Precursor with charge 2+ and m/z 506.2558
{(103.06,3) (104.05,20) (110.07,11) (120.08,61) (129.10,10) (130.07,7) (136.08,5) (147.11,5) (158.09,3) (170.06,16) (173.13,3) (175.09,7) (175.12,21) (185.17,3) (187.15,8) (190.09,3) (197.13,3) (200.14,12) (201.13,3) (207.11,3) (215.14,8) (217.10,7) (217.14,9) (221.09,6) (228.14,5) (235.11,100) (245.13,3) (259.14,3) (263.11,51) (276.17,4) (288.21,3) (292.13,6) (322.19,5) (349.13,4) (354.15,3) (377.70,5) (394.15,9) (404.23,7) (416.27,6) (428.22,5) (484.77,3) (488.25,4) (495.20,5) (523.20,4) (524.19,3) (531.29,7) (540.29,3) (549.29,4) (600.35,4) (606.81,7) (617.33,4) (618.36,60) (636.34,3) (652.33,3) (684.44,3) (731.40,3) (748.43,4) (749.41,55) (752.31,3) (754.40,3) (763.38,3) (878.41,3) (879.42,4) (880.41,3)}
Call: DFMLTQTR
P(correct): 98%
Modifications: none
Calculated monoisotopic mass: 1010.4855 Da
Precursor mass error: +11.4 ppm
Species: Carnobacterium maltaromaticum
Order not shown by the fragments: D1-F2, L4-T5
Fragment ions: 104.05 immonium M, 120.08 immonium F, 158.09 y1-17, 175.12 y1, 187.15 int. LT-28, 197.13 int. LT-18, 215.14 int. LT, 217.14 int. ML-28, 235.11 a2, 245.13 int. ML, 259.14 y2-17, 263.11 b2, 276.17 y2, 394.15 b3, 404.23 y3, 488.25 y4-17, 600.35 y5-18, 618.36 y5, 731.40 y6-18, 749.41 y6

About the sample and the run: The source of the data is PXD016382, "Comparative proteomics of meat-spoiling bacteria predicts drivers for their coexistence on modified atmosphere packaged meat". The protein sample was treated with trypsin for digestion. The measurements used Q Exactive HF-X as the mass spectrometer and HCD for fragmentation.